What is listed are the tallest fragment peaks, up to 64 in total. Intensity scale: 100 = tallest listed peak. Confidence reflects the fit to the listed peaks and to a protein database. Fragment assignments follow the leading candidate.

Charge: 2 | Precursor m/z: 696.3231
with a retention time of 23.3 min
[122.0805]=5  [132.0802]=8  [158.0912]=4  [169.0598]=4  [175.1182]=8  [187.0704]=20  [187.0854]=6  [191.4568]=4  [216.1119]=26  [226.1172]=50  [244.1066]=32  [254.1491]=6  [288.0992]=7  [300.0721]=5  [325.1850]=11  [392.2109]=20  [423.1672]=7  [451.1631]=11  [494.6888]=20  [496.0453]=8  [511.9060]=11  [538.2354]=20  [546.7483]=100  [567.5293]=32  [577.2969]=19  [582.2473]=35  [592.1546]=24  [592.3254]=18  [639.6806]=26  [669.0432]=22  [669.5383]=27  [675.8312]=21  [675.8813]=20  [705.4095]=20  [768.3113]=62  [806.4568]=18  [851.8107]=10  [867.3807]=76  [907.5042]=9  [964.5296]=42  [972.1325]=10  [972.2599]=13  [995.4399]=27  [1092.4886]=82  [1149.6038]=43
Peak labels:
175.1182  y1 +R
582.2473  y4 +YED
768.3113  y6 +AD
867.3807  y7 +V
995.4399  y8 +Q
1092.4886  y9 +P
546.7483  y9++
187.0704  b2 +EG
158.0912  y1-NH3
538.2354  y9-NH3++
169.0598  b2-H2O
226.1172  internal PQ
325.1850  internal PQV
Plausible peptides:
1. EGIPQVADYEDR (prob. 0.99)
Formula: C59H90N16O23
Calculated monoisotopic mass: 1390.6365 Da
Intensity explained: 48%
Backbone bonds with an ion: 7 of 11
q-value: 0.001
Species: Spironucleus salmonicida
Precursor neutral mass: 1390.632 Da

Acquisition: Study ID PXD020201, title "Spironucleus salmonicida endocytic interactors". Taxon: Spironucleus salmonicida. The study looks at the endocytic system of Giardia lamblia and related metamonads, including clathrin heavy chain (CHC) and light chain across lineages. For Spironucleus salmonicida, HA-tagged CHC interactors were identified by native (non-cross-linked) co-immunoprecipitation, with co-IPs from non-transgenic wild-type parasites as controls. Sample conditions: extract: native anti-HA co-immunoprecipitation eluate. The peptides result from digestion with trypsin. Acquisition was done on Orbitrap Fusion Lumos.